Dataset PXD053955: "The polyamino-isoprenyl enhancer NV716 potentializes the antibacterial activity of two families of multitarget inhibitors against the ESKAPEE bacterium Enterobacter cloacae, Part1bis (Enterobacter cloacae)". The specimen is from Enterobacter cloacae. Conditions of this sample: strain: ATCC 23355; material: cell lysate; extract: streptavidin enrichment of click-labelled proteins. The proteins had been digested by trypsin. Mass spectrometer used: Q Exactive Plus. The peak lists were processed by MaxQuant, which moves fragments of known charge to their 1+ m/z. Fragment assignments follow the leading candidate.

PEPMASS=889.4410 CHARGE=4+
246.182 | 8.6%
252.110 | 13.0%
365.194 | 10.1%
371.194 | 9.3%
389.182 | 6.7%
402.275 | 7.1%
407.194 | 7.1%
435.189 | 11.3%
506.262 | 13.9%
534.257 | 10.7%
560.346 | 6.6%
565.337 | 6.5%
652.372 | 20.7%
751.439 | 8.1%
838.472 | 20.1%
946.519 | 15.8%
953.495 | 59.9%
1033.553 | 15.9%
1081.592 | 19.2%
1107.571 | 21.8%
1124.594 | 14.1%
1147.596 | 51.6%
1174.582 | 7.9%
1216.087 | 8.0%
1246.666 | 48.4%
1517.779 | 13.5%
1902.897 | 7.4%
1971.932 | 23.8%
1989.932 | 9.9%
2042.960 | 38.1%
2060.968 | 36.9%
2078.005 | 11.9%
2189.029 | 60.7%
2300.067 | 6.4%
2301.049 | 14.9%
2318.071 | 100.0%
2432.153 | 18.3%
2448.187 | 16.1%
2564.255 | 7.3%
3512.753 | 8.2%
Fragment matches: none made
Putative peptide: no peptide assigned
Neutral mass: 3553.735 Da